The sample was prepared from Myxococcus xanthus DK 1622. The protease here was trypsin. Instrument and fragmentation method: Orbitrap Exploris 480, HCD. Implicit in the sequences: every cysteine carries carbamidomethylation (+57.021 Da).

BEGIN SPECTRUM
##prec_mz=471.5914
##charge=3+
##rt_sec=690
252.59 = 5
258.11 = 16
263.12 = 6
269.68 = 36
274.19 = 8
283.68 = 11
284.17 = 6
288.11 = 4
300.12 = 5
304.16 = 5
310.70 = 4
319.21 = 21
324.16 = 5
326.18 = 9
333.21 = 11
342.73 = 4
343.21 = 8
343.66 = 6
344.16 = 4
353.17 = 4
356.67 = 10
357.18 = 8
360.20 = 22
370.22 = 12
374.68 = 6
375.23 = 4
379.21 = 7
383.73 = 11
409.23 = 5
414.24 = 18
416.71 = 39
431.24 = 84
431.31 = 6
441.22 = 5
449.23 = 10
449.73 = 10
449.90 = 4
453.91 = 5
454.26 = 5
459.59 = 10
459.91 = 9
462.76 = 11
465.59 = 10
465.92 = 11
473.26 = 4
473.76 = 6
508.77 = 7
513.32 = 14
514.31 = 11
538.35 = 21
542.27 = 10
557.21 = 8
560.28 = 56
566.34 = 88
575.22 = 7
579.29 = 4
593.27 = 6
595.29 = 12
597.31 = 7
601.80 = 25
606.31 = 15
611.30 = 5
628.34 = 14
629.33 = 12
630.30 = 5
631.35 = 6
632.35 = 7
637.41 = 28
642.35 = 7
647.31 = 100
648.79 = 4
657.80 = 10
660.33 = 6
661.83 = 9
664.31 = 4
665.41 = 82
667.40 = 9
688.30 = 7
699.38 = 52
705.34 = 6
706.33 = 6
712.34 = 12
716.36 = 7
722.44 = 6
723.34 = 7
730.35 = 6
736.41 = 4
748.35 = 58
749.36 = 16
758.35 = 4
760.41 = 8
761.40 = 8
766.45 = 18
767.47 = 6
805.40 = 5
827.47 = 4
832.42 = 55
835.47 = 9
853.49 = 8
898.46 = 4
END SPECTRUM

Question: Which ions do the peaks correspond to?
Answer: y3 +NAR 360.20 | y4 +A 431.24 | y5 +E 560.28 | y6 +S 647.31 | y6^2 324.16 | y7 +T 748.35 | y7^2 374.68 | y9^2 +VV 473.76 | b4 370.22 | b6 +PV 566.34 | b6^2 283.68 | b7 +V 665.41 | b7^2 333.21 | b8 +T 766.45 | b8^2 383.73 | b9 +S 853.49 | y5-H2O 542.27 | y7-H2O 730.35 | b9-H2O 835.47 | b13-NH3^2 611.30 | a6 538.35 | a7 637.41 | precursor-H2O^3 465.59 | precursor-NH3^3 465.92

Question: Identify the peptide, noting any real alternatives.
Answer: {"GGVRPVVTSEANAR": 0.99}
Looks chimeric with: LKADGIPAR (2+), giving y3 343.21 | y5 513.32 | y7 699.38 | y8 827.47